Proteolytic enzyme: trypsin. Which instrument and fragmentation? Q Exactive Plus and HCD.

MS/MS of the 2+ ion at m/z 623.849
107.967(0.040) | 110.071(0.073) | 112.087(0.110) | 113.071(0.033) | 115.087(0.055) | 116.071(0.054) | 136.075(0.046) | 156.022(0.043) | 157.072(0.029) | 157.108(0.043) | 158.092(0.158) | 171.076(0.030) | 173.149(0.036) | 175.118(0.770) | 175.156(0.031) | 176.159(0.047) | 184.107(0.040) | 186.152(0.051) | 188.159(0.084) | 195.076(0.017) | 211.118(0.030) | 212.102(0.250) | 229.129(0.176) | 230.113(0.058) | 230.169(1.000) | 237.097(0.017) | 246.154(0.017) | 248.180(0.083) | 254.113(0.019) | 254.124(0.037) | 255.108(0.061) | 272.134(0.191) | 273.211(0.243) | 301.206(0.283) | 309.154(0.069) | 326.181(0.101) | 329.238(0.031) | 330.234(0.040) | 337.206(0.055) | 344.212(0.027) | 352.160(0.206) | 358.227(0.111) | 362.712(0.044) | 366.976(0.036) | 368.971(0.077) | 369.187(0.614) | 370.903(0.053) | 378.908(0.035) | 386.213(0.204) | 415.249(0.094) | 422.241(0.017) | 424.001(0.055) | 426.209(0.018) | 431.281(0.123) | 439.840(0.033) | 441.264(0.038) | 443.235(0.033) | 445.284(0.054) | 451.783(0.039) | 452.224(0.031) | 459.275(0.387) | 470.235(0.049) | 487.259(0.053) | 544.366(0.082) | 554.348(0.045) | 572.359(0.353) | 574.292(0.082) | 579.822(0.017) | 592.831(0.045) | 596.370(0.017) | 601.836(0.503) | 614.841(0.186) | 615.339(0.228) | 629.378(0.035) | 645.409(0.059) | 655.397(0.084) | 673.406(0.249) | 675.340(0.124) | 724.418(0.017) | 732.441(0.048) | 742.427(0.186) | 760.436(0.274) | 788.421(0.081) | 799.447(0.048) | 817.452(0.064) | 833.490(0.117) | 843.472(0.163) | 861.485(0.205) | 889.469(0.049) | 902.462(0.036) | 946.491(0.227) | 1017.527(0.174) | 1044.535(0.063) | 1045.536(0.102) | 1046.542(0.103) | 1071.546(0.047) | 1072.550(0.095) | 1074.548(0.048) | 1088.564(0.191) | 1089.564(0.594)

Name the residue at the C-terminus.
Arginine (R).

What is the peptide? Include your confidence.
[TMT6plex]-AGTITSTPNR 0.99

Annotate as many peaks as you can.
175.12 y1, 386.21 y3, 487.26 y4, 574.29 y5, 675.34 y6, 788.42 y7, 889.47 y8, 946.49 y9, 301.21 b1, 358.23 b2, 459.28 b3, 572.36 b4, 673.41 b5, 760.44 b6, 861.49 b7, 157.11 y1-H2O, 158.09 y1-NH3, 272.13 y2-NH3, 369.19 y3-NH3, 470.24 y4-NH3, 441.26 b3-H2O, 554.35 b4-H2O, 655.40 b5-H2O, 742.43 b6-H2O, 843.47 b7-H2O, 273.21 a1, 330.23 a2, 431.28 a3, 544.37 a4, 645.41 a5, 732.44 a6, 833.49 a7, 614.84 p-H2O²⁺, 615.34 p-NH3²⁺, 184.11 internal PN-CO, 212.10 internal PN, 112.09 imm. R-NH3, 230.17 intact tag

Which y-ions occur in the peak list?
y1, y3, y4, y5, y6, y7, y8 and y9.